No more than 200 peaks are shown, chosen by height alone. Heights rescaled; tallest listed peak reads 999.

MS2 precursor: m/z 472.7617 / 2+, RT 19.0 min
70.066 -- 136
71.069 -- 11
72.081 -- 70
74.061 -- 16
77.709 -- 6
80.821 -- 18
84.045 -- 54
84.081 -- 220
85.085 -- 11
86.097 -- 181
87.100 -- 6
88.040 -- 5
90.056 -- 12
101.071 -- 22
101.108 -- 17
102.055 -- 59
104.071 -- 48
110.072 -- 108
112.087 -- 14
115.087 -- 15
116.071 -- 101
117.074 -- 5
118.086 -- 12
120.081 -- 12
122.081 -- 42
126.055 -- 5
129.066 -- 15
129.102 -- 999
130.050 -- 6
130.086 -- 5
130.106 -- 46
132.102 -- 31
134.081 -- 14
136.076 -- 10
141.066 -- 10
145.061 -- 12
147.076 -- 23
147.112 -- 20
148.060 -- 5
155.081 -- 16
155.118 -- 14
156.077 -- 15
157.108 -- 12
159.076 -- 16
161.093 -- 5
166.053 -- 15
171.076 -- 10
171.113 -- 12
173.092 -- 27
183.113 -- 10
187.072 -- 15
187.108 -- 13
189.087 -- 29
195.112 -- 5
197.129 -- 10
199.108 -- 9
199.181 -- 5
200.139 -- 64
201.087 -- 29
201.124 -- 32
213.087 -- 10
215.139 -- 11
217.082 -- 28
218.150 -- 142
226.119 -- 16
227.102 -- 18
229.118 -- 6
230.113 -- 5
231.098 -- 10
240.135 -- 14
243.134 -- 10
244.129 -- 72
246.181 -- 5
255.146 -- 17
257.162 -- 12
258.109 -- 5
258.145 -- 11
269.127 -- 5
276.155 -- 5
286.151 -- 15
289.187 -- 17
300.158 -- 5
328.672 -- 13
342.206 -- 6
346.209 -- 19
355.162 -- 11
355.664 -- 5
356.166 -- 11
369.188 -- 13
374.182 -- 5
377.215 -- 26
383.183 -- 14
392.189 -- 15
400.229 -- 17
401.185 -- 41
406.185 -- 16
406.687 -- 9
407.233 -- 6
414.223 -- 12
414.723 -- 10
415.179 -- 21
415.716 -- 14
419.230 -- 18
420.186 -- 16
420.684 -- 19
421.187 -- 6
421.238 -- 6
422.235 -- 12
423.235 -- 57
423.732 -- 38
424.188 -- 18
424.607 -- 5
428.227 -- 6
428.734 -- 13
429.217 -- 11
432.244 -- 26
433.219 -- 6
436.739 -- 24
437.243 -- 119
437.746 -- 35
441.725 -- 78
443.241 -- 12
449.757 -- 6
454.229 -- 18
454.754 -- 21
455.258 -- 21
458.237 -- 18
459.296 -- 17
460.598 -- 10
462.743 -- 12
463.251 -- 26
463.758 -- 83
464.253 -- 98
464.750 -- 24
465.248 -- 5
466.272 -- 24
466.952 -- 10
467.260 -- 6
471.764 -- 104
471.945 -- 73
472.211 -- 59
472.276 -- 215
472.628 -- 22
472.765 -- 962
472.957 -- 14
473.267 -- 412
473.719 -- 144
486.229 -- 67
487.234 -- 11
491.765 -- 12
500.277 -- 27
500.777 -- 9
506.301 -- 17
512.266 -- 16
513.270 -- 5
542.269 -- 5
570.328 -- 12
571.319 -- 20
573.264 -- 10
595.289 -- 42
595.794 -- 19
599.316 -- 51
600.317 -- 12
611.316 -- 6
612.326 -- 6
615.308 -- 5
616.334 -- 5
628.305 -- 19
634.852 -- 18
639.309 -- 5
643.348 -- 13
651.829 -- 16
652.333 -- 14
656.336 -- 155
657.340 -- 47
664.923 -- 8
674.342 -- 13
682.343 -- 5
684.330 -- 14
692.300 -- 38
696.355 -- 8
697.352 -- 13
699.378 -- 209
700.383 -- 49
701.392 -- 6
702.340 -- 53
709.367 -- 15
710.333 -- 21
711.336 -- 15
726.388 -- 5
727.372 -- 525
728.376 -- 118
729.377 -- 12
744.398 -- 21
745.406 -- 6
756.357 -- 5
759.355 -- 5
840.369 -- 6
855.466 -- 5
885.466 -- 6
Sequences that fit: {"REAELGAKA": "98%"}
PTMs: none
Molecular formula: C39H69N13O14
Intensity explained: 46%
Bond coverage: 6 of 8
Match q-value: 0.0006
Source protein: Polyadenylate-binding protein 4 (PABPC4, Q13310)
Location: 179-187
Precursor neutral mass: 943.509 Da
Residues the ladder does not order: R1-E2, A3-E4
Explained peaks:
imm. E-H2O 84.045
imm. K-NH3 84.081
imm. K-NH3 isotope 85.085
imm. L/I 86.097
imm. L/I isotope 87.100
y1 90.056
imm. K 101.108
imm. E 102.055
imm. R-NH3 112.087
y2-H2O 200.139
y2-NH3 201.124
y2 218.150
int GAK 257.162
b2-NH3 269.127
b2 286.151
y3 289.187
b5²⁺ 300.158
b6²⁺ 328.672
y4 346.209
b8-H2O²⁺ 419.230
a4 458.237
y5 459.296
parent-H2O²⁺ 463.758
parent-NH3²⁺ 464.253
parent²⁺ 472.765
parent²⁺ isotope 473.267
b4 486.229
b4 isotope 487.234
y6-H2O 570.328
a5 571.319
b5 599.316
b5 isotope 600.317
b6-NH3 639.309
b6 656.336
b6 isotope 657.340
a7 699.378
a7 isotope 700.383
a7 2nd isotope 701.392
b7-H2O 709.367
b7 727.372
b7 isotope 728.376
b7 2nd isotope 729.377
b8 855.466

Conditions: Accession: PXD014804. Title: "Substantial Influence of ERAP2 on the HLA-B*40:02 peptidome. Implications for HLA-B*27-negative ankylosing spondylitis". This one is from Homo sapiens. Sample conditions: strain: HMy2.C1R transfected with HLA-B*40:02; material: B lymphoblastoid cells; extract: HLA class I-bound peptides (W6/32 immunoaffinity, acid elution). Take into account that no protease digestion was applied to these peptides. Note that the data were acquired on Q Exactive with HCD fragmentation.